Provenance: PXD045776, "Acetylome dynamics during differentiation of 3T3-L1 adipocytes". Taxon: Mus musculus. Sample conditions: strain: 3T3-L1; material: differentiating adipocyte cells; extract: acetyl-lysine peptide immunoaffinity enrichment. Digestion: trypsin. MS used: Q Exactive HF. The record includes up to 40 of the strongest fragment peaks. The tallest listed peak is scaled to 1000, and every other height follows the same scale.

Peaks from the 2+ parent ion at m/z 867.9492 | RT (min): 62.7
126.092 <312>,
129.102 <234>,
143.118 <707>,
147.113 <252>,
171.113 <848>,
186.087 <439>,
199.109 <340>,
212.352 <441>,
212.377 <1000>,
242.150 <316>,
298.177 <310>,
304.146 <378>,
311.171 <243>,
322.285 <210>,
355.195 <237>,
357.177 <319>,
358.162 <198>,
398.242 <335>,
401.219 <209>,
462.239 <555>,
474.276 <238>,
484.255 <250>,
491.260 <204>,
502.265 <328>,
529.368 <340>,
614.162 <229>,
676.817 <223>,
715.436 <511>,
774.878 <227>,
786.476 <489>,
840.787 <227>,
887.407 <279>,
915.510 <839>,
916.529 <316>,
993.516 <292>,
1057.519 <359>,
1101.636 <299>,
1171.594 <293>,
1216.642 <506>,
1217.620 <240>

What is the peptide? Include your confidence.
* AVANYDSVEAGEK(+42.01)LVK - 99%

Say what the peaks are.
147.113 -> y1, 529.368 -> y4, 715.436 -> y6, 786.476 -> y7, 915.510 -> y8, 1216.642 -> y11, 171.113 -> b2, 242.150 -> b3, 129.102 -> y1-H2O, 143.118 -> a2, 357.177 -> GEK(+42.01) internal, 126.092 -> Imm-K(ac)-NH3

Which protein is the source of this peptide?
Peroxisomal multifunctional enzyme type 2 (Hsd17b4, P51660), residues 69 to 84.

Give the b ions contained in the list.
b2 and b3.